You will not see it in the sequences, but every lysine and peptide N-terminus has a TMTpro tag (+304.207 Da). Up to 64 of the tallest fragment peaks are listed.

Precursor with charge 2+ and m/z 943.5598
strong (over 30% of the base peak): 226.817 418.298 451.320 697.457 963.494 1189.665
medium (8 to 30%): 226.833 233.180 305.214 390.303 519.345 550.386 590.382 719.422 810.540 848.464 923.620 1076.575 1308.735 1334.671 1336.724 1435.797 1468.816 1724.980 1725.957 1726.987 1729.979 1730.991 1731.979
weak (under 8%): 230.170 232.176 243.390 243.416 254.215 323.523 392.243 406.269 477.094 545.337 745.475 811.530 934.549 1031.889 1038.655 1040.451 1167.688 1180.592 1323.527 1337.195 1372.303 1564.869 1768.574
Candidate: ITAEEDILFVK
Estimated confidence: 0.65
Alternative assignments: LTAEEDILFVK (prob. 0.35)
Peaks accounted for under the best match:
mz,ion
305.214,whole tag
390.303,a(1)
418.298,b(1)
451.320,y(1)
519.345,b(2)
550.386,y(2)
590.382,b(3)
697.457,y(3)
719.422,b(4)
810.540,y(4)
848.464,b(5)
923.620,y(5)
934.549,parent-H2O²⁺
963.494,b(6)
1038.655,y(6)
1076.575,b(7)
1167.688,y(7)
1189.665,b(8)
1308.735,a(9)
1336.724,b(9)
1435.797,b(10)
1468.816,y(10)

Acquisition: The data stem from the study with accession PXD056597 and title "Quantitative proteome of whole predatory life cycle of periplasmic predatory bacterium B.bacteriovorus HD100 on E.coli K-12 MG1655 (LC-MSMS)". In terms of species, the sample is from Bdellovibrio bacteriovorus HD100. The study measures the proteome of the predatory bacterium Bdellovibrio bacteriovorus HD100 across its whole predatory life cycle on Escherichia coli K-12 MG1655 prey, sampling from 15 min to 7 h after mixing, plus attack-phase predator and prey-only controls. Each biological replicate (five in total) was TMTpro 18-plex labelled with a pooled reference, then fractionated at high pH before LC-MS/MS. Proteins were cut into peptides with trypsin. Mass spectrometer used: Orbitrap Fusion Lumos.